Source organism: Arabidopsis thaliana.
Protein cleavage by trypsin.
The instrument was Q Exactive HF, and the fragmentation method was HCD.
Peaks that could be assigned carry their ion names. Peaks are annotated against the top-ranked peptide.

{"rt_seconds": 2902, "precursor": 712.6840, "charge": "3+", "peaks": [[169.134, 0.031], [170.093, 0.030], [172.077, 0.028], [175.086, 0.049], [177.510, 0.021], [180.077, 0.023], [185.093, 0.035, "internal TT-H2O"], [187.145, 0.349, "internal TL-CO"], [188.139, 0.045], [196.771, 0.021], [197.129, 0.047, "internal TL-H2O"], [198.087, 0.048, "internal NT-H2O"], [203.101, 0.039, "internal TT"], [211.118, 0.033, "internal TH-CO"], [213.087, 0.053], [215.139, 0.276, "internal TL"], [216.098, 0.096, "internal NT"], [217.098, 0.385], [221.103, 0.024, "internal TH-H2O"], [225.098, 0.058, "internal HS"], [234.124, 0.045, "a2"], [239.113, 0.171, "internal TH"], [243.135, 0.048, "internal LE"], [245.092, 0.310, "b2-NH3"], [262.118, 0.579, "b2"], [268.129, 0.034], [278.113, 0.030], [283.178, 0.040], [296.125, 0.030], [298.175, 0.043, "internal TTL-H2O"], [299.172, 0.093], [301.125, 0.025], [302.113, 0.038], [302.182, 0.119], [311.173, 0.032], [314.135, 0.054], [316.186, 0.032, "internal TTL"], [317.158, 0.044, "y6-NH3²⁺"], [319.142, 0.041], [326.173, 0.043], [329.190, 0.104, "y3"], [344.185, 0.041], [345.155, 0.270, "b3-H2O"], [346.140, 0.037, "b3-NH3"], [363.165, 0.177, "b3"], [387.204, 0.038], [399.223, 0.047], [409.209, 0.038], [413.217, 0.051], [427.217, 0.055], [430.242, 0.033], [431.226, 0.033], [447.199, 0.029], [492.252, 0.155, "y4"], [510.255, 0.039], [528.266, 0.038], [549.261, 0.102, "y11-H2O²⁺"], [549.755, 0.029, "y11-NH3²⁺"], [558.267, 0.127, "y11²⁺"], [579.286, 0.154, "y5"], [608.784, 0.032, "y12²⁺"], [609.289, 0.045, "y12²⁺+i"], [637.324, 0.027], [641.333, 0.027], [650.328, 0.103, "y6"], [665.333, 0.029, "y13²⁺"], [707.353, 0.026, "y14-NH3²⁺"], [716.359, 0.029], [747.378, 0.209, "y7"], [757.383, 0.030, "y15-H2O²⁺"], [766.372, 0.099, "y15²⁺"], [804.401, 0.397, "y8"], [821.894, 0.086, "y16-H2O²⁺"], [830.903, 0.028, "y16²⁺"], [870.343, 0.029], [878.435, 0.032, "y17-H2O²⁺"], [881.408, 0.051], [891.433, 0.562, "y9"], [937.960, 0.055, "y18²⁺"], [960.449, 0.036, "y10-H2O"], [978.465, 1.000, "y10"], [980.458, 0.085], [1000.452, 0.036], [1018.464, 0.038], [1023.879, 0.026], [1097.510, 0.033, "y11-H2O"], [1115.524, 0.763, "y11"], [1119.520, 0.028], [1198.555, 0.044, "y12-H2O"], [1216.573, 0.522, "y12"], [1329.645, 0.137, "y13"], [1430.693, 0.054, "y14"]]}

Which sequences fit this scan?
- FNTLETTLTHSSGPASYGRP - secure

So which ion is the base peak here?
The peak at m/z 978.465 is the ion y10, which here means the last 10 residues (SSGPASYGRP), charge 1+.

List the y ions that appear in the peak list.
y3, y4, y5, y6, y7, y8, y9, y10, y11, y12, y13, y14, y15, y16 and y18.

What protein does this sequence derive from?
12S seed storage protein CRA1 (CRA1, P15455), residues 448 to 467 (other genes whose proteins hold it: 3).

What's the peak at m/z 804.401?
m/z 804.401 represents y8, namely the last 8 residues (GPASYGRP), charge 1+.